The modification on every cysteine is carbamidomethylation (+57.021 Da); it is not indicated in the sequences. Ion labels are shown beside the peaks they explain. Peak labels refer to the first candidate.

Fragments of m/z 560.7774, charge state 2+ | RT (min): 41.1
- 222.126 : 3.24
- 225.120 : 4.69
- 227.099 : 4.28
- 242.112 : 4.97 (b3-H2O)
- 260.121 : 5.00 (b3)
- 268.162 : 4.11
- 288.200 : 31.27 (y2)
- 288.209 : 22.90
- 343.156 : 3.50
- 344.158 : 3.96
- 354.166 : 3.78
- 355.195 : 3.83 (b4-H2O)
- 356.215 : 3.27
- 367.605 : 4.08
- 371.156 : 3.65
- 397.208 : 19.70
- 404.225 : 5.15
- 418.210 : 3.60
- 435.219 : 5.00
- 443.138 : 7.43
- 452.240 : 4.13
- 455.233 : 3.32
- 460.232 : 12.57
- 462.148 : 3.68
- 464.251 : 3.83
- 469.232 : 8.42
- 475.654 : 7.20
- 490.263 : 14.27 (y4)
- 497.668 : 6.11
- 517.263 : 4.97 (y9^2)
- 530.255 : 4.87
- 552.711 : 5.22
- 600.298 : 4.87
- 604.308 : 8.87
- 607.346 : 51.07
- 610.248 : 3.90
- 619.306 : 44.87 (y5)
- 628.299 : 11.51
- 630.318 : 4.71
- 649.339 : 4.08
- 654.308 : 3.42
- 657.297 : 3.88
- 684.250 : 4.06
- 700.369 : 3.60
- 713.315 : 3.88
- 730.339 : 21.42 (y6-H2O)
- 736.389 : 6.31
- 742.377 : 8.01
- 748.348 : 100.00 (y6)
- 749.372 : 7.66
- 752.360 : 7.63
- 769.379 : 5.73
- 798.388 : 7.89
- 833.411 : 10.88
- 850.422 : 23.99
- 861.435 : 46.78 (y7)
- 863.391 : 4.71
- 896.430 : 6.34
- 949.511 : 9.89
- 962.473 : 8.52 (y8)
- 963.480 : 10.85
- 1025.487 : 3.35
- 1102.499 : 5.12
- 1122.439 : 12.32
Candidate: SATIEESDIR
Estimated confidence: 0.99
Mods: none; Theoretical neutral mass: 1119.5408 Da; Precursor mass error: -0.5 ppm; Bond coverage: 7 of 9; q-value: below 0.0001; From protein: RuvB-like helicase 2 (rvb2, O94692); Protein's organism: Schizosaccharomyces pombe; Measured neutral mass: 1119.540 Da; Order not shown by the fragments: S7-D8, I9-R10

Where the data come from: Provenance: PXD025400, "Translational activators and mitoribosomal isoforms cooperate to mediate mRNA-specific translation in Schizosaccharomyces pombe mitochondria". The sample was prepared from Schizosaccharomyces pombe 927. Sample conditions: material: mitochondria; extract: anti-cMyc immunoprecipitate. The digestion used trypsin. Spectrometer: timsTOF Pro.